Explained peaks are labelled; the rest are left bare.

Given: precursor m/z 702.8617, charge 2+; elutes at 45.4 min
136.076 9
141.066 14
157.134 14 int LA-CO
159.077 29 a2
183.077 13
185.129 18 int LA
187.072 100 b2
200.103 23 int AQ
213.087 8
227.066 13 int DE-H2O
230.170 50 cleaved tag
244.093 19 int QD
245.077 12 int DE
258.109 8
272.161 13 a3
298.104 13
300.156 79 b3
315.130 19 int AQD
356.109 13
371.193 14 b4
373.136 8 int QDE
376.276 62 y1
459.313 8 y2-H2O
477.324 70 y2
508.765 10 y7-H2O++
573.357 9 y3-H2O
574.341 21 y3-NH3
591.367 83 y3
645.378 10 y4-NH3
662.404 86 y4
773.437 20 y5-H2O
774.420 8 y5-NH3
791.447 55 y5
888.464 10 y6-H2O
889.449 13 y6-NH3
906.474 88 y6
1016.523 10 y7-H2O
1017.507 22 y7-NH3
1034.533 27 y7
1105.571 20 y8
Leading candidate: GELAQDEANTK[TMT6plex]
Estimated probability: 99%
PTMs: a TMT 6/10/11-plex tag on K11; Elemental formula: C55[13C]4H98N15[15N]O23; Calculated monoisotopic mass: 1403.7095 Da; Matched intensity: 93%; Backbone bonds with an ion: 9 of 10; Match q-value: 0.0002; From protein: ATP synthase subunit gamma, mitochondrial (ATPsyngamma, O01666); Location: 118-128; Organism: Drosophila melanogaster; Neutral mass: 1403.709 Da; Residues the ladder does not order: G1-E2

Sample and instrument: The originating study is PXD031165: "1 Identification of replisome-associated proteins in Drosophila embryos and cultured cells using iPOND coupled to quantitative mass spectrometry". Sample from Drosophila melanogaster. EdU pulse (about 10 min) or thymidine chase (30 min), formaldehyde fixation, click biotinylation, streptavidin capture; trypsin digestion, TMT10plex labelling, MudPIT LC-MS/MS on Exploris 480 (embryos) or Q Exactive HF (S2 cells), Proteome Discoverer search results. Sample conditions: extract: iPOND streptavidin pull-down of EdU-labelled nascent chromatin; multiplexed conditions: EdU pulse and thymidine chase replicates. Peptides were produced with trypsin as the protease. The spectra were recorded with HCD fragmentation.